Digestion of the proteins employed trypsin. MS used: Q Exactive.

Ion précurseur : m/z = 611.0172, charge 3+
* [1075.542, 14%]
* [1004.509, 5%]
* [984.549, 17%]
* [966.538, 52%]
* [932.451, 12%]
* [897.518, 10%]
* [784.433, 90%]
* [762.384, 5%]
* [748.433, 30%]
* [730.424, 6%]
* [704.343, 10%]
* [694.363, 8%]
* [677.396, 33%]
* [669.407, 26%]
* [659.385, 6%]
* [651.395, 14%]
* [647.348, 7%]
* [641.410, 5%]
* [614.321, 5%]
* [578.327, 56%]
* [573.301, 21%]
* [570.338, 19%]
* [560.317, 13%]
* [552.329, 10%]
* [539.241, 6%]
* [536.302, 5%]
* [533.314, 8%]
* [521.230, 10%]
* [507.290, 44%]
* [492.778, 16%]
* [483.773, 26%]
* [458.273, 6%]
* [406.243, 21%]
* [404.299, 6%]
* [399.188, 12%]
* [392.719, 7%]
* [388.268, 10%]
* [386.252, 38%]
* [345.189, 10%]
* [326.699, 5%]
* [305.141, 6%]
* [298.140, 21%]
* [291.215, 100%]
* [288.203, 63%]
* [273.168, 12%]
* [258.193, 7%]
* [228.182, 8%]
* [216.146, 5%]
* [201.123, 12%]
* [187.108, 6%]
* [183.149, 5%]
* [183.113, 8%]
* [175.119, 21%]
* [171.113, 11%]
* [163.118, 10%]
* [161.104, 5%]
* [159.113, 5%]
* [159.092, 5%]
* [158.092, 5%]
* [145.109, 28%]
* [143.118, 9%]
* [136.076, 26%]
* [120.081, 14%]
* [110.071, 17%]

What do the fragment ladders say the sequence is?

Converting the precursor at m/z 611.0172 (3+) to neutral mass gives 1830.030 Da.

In the y series, reading runs from the C-terminus and begins at water plus a proton (19.018):
y1 291.215: +272.197 = K(+144.10)
y2 406.243: +115.028 = D
y3 507.290: +101.047 = T
y4 578.327: +71.037 = A
y5 677.396: +99.069 = V
y6 748.433: +71.037 = A
MH+ - last y ion: 1082.60 = residues not identified by this step

The b ladder begins at 1.007 (a proton) and is read from the N-terminus:
b1 273.168: +272.161 = Q with the terminal +144.10
b2 386.252: +113.084 = L/I
b4 570.338: +184.086 = a gap that may be P + S (this step gives no order)
b5 669.407: +99.069 = V
b6 784.433: +115.026 = D
b7 897.518: +113.085 = L/I
b8 984.549: +87.031 = S

Given the precursor mass, the b ion at 984.549 and the y ion at 748.433 break bonds that are 99.06 apart: V

From these steps alone: (+144.10)-QL{184.086}VDLSVAVATDK(+144.10). L = Leu or Ile.

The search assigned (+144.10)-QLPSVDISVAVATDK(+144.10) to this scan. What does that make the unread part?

184.086 = PS (calculated 184.085)
The peptide's calculated mass is 1830.034 Da.

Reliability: almost certain
Fragment assignments: 291.215 y1, 406.243 y2, 507.290 y3, 578.327 y4, 677.396 y5, 748.433 y6, 273.168 b1, 386.252 b2, 570.338 b4, 669.407 b5, 784.433 b6, 897.518 b7, 984.549 b8, 560.317 y4-18, 659.385 y5-18, 730.424 y6-18, 552.329 b4-18, 651.395 b5-18, 966.538 b8-18, 641.410 a5, 143.118 int. VA-28, 159.113 int. SV-28, 171.113 int. VA, 183.113 int. IS-18, 187.108 int. SV, 201.123 int. IS, 399.188 int. PSVD, 145.109 tag ion